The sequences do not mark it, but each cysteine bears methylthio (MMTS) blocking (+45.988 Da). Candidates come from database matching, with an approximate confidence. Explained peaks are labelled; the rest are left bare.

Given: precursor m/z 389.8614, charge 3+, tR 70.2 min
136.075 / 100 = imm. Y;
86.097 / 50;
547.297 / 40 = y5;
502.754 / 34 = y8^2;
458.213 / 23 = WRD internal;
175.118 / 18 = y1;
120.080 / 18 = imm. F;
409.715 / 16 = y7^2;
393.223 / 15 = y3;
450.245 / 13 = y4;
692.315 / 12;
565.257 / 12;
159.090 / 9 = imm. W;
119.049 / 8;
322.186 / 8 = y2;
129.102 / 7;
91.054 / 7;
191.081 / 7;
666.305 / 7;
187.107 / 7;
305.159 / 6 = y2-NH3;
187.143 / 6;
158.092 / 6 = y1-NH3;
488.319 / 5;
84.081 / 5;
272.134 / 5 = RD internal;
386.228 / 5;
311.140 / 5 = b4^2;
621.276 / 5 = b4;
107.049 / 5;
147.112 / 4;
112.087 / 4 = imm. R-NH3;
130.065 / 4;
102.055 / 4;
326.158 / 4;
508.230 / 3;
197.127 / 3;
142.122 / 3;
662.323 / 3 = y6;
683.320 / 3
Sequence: YWRDPGAFR [0.99]
Modified residues: none | Mass error: +0.2 ppm | Explained intensity: 65% | Bond coverage: 8 of 8 | Observed mass: 1166.562 Da | Order not fixed by the main ion series: none

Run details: Sample: Saccharomyces cerevisiae. Recorded for this sample: material: whole cell lysate, affinity pulldown eluate; medium: YPD; time: mid-exponential phase. Peptides were produced with trypsin as the protease. Run on Q Exactive.